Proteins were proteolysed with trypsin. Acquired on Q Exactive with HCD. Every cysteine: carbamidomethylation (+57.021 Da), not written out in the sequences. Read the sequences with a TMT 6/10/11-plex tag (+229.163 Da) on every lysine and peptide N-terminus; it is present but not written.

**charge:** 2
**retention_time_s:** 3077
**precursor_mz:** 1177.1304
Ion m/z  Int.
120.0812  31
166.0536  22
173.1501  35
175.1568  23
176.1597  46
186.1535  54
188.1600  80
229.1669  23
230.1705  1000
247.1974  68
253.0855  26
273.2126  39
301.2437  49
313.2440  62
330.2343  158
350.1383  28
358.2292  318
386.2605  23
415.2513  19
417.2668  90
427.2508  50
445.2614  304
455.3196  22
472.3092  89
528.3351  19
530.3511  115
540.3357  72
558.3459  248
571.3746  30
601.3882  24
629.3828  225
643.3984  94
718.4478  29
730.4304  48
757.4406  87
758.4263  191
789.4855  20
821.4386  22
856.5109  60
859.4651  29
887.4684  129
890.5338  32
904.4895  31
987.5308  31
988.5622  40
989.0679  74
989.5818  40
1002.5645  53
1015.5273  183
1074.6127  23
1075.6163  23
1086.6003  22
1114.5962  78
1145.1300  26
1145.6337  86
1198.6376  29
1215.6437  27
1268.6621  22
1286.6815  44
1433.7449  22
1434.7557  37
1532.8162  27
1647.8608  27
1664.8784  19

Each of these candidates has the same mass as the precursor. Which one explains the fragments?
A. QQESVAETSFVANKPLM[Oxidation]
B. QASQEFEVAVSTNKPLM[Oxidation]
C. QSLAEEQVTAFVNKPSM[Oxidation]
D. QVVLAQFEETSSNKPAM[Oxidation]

Pick C, QSLAEEQVTAFVNKPSM[Oxidation].

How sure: very high, 98%
Fragment ions:
- immonium F, 120.0812
- y1, 166.0536
- whole tag, 230.1705
- y2, 253.0855
- a1, 330.2343
- y3, 350.1383
- b1, 358.2292
- a2, 417.2668
- b2-H2O, 427.2508
- b2, 445.2614
- int(KP), 455.3196
- int(NK), 472.3092
- a3, 530.3511
- b3-H2O, 540.3357
- b3, 558.3459
- int(VNK), 571.3746
- a4, 601.3882
- b4, 629.3828
- y4-CH4SO, 643.3984
- int(FVNK), 718.4478
- a5, 730.4304
- y5-CH4SO, 757.4406
- b5, 758.4263
- y5, 821.4386
- y6-CH4SO, 856.5109
- b6, 887.4684
- a7, 987.5308
- b14 2+, 1002.5645
- b7, 1015.5273
- y8-CH4SO, 1074.6127
- y8-CH4SO isotope, 1075.6163
- a8, 1086.6003
- b8, 1114.5962
- precursor-CH4SO 2+, 1145.1300
- b9, 1215.6437
- b10-H2O, 1268.6621
- b10, 1286.6815
- b11, 1433.7449
- b11 isotope, 1434.7557
- b12, 1532.8162